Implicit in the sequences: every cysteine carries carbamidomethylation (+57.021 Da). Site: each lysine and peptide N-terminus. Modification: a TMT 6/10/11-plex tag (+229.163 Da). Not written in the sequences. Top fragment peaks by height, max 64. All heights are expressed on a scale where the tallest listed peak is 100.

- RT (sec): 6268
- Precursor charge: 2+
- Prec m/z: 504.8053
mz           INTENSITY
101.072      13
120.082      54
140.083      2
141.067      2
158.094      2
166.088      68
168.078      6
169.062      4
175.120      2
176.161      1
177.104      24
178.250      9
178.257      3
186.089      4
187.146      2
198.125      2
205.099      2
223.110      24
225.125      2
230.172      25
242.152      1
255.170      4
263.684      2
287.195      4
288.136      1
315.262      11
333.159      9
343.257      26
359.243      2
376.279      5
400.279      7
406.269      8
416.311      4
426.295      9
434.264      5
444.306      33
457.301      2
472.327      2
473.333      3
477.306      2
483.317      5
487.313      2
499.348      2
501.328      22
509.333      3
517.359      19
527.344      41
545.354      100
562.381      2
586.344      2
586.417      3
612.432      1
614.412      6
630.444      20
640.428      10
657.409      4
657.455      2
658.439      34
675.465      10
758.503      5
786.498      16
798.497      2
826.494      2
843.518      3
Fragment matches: {"166.088": "y1 +F", "223.110": "y2 +G", "343.257": "b1 +L", "444.306": "b2 +T", "545.354": "b3 +T", "658.439": "b4 +L", "786.498": "b5 +Q", "843.518": "b6 +G", "205.099": "y2-H2O", "333.159": "y3-H2O", "426.295": "b2-H2O", "527.344": "b3-H2O", "640.428": "b4-H2O", "826.494": "b6-NH3", "315.262": "a1", "416.311": "a2", "517.359": "a3", "630.444": "a4", "758.503": "a5", "158.094": "internal-QG-CO", "186.089": "internal-QG", "242.152": "internal-LQ", "101.072": "Q immonium", "120.082": "F immonium", "230.172": "cleaved tag"}
Best hit: LTTLQGF, 99%
Modified residues: only the fixed ones | Molecular formula: C44[13C]4H78N9[15N]O13 | Theoretical neutral mass: 1007.5854 Da | Precursor error: +10.5 ppm | Explained intensity: 76% | Backbone bonds with an ion: 6 of 6 | Protein's organism: Desulfitobacterium hafniense | Precursor neutral mass: 1007.596 Da | Termini: one end was not made by the enzyme

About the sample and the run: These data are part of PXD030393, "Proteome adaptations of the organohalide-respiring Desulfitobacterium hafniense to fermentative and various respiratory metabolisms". Sampled organism(s): Desulfitobacterium hafniense DCB-2. The sample: strain: DCB-2; material: cells; extract: OFF-Gel peptide fraction; fraction: 06. The sample was digested using trypsin. Which instrument and fragmentation? Orbitrap Fusion Lumos and HCD.